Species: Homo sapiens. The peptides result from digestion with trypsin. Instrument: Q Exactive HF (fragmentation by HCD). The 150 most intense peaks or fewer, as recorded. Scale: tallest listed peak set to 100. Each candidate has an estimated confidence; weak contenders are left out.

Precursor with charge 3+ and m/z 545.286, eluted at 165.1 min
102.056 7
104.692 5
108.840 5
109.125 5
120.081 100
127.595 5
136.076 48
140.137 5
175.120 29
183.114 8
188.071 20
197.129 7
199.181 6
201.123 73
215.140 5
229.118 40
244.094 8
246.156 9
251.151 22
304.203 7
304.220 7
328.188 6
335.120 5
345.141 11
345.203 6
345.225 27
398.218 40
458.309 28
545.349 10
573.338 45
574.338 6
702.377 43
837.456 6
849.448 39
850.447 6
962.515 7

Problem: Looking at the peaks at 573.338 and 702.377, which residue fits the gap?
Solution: The spacing of 129.039 matches glutamate (E), whose residue mass is 129.043.

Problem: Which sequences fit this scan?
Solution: DLVTGGELFEDIVAR
Estimated confidence: 99%
Other candidates: none in contention

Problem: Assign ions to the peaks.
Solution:
| m/z | ion |
|---|---|
| 102.056 | imm(E) |
| 120.081 | imm(F) |
| 175.120 | y1 |
| 201.123 | a2 |
| 229.118 | b2 |
| 244.094 | GGE internal |
| 246.156 | y2 |
| 328.188 | b3 |
| 345.141 | TGGE internal |
| 345.225 | y3 |
| 458.309 | y4 |
| 573.338 | y5 |
| 574.338 | y5 iso1 |
| 702.377 | y6 |
| 849.448 | y7 |
| 850.447 | y7 iso1 |

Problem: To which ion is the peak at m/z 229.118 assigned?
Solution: Ion: b2. m/z: 229.118. Corresponds to the first 2 residues (DL), charge 1+.